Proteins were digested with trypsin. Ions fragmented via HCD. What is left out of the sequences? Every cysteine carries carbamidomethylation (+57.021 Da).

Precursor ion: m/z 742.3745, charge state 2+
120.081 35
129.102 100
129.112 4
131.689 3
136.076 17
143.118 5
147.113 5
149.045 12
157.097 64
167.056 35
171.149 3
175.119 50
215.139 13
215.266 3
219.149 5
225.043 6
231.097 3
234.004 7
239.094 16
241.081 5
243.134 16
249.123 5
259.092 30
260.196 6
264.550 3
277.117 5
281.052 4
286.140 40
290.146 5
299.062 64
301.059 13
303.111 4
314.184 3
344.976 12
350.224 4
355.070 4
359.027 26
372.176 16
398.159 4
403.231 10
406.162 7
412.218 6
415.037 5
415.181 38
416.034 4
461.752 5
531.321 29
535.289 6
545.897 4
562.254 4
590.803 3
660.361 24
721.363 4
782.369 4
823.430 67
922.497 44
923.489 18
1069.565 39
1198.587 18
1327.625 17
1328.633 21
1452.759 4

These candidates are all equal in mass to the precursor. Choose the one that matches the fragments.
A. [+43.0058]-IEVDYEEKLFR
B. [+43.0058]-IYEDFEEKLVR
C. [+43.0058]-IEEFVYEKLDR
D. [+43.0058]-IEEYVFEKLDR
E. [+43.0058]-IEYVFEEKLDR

[+43.0058]-IEEFVYEKLDR, candidate C. Matched b and y fragment ions: 4 for A, 2 for B, 15 for C, 11 for D and 8 for E.

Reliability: secure, 99%
Explained peaks:
120.081	immonium F
129.102	a1
129.112	immonium R
136.076	immonium Y
157.097	b1
175.119	y1
231.097	internal EE-CO
241.081	internal EE-H2O
249.123	internal EF-CO
259.092	internal EE
277.117	internal EF
286.140	b2
290.146	y2
403.231	y3
406.162	internal EEF
412.218	y6++
415.181	b3
461.752	y7++
531.321	y4
535.289	y8++
562.254	b4
590.803	y9-H2O++
660.361	y5
823.430	y6
922.497	y7
1069.565	y8